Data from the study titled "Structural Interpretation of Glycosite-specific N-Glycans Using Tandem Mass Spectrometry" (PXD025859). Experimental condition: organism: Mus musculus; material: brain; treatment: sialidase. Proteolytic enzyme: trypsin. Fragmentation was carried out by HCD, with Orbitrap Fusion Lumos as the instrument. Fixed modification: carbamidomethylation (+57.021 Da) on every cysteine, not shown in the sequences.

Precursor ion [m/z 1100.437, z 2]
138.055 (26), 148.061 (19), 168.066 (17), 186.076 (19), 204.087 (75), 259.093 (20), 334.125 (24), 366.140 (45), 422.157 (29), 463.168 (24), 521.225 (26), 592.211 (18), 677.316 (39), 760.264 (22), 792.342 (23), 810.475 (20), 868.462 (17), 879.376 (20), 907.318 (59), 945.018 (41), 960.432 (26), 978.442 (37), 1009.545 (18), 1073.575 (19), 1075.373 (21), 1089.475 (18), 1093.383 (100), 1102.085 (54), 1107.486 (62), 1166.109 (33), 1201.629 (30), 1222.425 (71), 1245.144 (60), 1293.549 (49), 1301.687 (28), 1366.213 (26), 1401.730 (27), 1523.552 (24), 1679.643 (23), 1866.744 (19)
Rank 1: DYEEVAVDSVEGEGEEEGEE (confidence 90%)
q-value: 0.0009; Protein match: Tubulin alpha chain (LOC782966, A0A3Q1LUJ2); Protein's organism: Bos taurus; Order taken from the database: D1-V10, E11-G12, E13-E15, G18-E19
Ion assignments: 148.061 (y1) | 259.093 (y2-H2O) | 334.125 (y3) | 422.157 (internal YEE) | 463.168 (y4) | 521.225 (internal YEEV) | 592.211 (y5) | 760.264 (y7-H2O) | 907.318 (y8) | 1075.373 (y10-H2O) | 1089.475 (b10-H2O) | 1093.383 (y10) | 1107.486 (b10) | 1293.549 (b12) | 1866.744 (b17)